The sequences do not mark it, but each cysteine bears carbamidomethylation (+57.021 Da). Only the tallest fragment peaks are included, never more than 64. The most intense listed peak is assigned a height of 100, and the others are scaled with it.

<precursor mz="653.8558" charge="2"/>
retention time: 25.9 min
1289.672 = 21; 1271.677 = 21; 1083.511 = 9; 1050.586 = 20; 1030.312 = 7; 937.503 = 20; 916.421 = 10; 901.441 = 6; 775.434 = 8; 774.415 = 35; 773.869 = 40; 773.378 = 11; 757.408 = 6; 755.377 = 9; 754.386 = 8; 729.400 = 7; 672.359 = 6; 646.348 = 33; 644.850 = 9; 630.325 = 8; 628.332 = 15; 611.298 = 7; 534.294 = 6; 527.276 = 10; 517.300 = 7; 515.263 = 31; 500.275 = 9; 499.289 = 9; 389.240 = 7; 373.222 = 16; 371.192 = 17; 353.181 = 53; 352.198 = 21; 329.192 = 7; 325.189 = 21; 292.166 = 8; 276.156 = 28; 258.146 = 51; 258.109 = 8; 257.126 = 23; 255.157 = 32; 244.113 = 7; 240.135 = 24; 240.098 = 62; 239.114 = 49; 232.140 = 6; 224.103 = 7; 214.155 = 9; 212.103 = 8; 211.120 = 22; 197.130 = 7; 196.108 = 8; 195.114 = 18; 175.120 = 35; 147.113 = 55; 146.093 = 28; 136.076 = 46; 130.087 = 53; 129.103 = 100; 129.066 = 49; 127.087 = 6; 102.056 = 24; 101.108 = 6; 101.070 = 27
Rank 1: QQLYKEQLEK
Reliability: 0.99
Modified residues: none
Formula: C58H95N15O19
Calculated mass: 1305.6929 Da
Precursor error: +3.2 ppm
Share of listed intensity explained: 61%
Backbone bonds with an ion: 7 of 9
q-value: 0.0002
From protein: Pyruvate, phosphate dikinase (HMPREF9195_01616, A0AA87NSD1)
Residues: 155-164
Fragment assignments: y1-H2O at 129.103 | b2-NH3 at 240.098 | y1 at 147.113 | y1-NH3 at 130.087 | b3-NH3 at 353.181 | y2-H2O at 258.146 | b2-H2O at 239.114 | imm(Y) at 136.076 | y5 at 646.348 | b4-H2O at 515.263 | y2 at 276.156 | a1 at 101.070 | imm(E) at 102.056 | b2 at 257.126 | b3-H2O at 352.198 | y7 at 937.503 | y8 at 1050.586 | internal EQL at 371.192 | y5-H2O at 628.332 | b6-NH3 at 773.378 | y4-NH3 at 500.275 | p-H2O++ at 644.850 | y4-H2O at 499.289 | internal YK at 292.166 | internal EQ at 258.109 | y4 at 517.300 | y3 at 389.240 | b7-NH3 at 901.441 | y6-NH3 at 757.408 | imm(K) at 101.108 | internal LYKE at 534.294

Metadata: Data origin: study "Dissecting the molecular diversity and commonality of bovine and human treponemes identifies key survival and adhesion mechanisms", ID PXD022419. Recorded for this sample: organism: Treponema sp. T19; material: cell pellet. Digestion of the proteins employed trypsin. MS used: Q Exactive.